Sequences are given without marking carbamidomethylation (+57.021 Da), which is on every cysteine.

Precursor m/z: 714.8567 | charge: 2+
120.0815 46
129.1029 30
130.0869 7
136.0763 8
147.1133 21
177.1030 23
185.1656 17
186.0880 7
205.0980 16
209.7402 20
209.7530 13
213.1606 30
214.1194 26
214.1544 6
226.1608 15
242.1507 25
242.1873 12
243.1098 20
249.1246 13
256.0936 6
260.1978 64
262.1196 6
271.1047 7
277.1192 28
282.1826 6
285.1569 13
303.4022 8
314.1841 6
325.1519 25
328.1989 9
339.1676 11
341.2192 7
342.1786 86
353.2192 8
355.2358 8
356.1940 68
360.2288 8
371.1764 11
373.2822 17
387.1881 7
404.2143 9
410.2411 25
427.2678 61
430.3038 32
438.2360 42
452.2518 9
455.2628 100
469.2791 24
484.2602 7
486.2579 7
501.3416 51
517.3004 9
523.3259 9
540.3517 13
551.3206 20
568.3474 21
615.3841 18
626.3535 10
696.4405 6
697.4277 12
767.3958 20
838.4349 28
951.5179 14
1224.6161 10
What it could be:
  GFGSELASYIQEK - 0.98
Modifications: none; Monoisotopic mass: 1427.6933 Da; Error: +3.9 ppm; Share of listed intensity explained: 19%; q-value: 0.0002; Termini: one end was not made by the enzyme
Labelled peaks:
120.0815 46 immonium F
129.1029 30 y1-18
130.0869 7 y1-17
136.0763 8 immonium Y
147.1133 21 y1
177.1030 23 a2
185.1656 17 unassigned
186.0880 7 unassigned
205.0980 16 b2
209.7402 20 unassigned
209.7530 13 unassigned
213.1606 30 unassigned
214.1194 26 unassigned
214.1544 6 unassigned
226.1608 15 unassigned
242.1507 25 unassigned
242.1873 12 unassigned
243.1098 20 unassigned
249.1246 13 unassigned
256.0936 6 unassigned
260.1978 64 unassigned
262.1196 6 b3
271.1047 7 unassigned
277.1192 28 unassigned
282.1826 6 unassigned
285.1569 13 unassigned
303.4022 8 unassigned
314.1841 6 unassigned
325.1519 25 unassigned
328.1989 9 unassigned
339.1676 11 unassigned
341.2192 7 unassigned
342.1786 86 unassigned
353.2192 8 unassigned
355.2358 8 unassigned
356.1940 68 unassigned
360.2288 8 unassigned
371.1764 11 unassigned
373.2822 17 unassigned
387.1881 7 y3-17
404.2143 9 y3
410.2411 25 unassigned
427.2678 61 unassigned
430.3038 32 unassigned
438.2360 42 unassigned
452.2518 9 unassigned
455.2628 100 unassigned
469.2791 24 unassigned
484.2602 7 unassigned
486.2579 7 unassigned
501.3416 51 unassigned
517.3004 9 y4
523.3259 9 unassigned
540.3517 13 unassigned
551.3206 20 unassigned
568.3474 21 unassigned
615.3841 18 unassigned
626.3535 10 unassigned
696.4405 6 unassigned
697.4277 12 unassigned
767.3958 20 y6
838.4349 28 y7
951.5179 14 y8
1224.6161 10 y11

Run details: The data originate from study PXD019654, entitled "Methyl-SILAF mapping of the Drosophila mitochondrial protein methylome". Source organism: Drosophila melanogaster. Digestion was done with trypsin. Dissociation method: HCD.